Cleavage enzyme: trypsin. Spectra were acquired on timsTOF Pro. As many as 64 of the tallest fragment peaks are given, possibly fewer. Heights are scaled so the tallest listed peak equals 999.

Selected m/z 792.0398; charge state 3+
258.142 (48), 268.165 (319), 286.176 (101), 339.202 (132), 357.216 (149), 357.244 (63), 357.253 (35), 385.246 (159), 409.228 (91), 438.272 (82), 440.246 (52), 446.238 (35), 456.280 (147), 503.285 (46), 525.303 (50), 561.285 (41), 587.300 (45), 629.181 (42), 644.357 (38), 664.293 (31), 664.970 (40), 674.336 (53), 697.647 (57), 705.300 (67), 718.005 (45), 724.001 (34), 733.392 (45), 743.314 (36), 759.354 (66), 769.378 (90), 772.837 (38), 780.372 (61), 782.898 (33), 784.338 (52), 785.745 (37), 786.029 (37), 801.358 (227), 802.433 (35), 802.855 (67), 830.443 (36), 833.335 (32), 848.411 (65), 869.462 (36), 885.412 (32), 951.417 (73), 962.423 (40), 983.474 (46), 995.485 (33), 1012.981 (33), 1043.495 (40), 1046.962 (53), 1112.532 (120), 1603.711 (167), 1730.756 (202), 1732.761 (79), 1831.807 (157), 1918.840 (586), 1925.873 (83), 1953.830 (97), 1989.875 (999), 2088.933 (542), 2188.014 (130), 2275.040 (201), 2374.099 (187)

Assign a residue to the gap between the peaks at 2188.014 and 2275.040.
The gap comes to 87.026. The residue that fits is serine (S), residue mass 87.032.

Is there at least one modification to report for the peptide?
Yes. The peptide carries the following: oxidation on M11.

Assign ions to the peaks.
- 561.285: y5
- 769.378: y7 +AH
- 983.474: y9 +DV
- 1112.532: y10 +E
- 772.837: y14²⁺
- 801.358: y15²⁺ +G
- 1730.756: y16 +E
- 1831.807: y17 +T
- 1918.840: y18 +S
- 1989.875: y19 +A
- 2088.933: y20 +V
- 2188.014: y21 +V
- 2275.040: y22 +S
- 286.176: b3 +VSV
- 385.246: b4 +V
- 456.280: b5 +A
- 644.357: b7 +ST
- 258.142: y2-H2O
- 951.417: y18-NH3²⁺
- 1925.873: y19-CH4SO
- 268.165: b3-H2O
- 438.272: b5-H2O
- 525.303: b6-H2O
- 786.029: parent-H2O³⁺
- 2374.099: parent
- 357.216: int(SVVA)

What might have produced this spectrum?
  VSVVASTEGGM(ox)DIEDVAHSTPEK [99%]

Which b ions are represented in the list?
b3, b4, b5 and b7.

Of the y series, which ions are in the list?
y5, y7, y9, y10, y14, y15, y16, y17, y18, y19, y20, y21 and y22.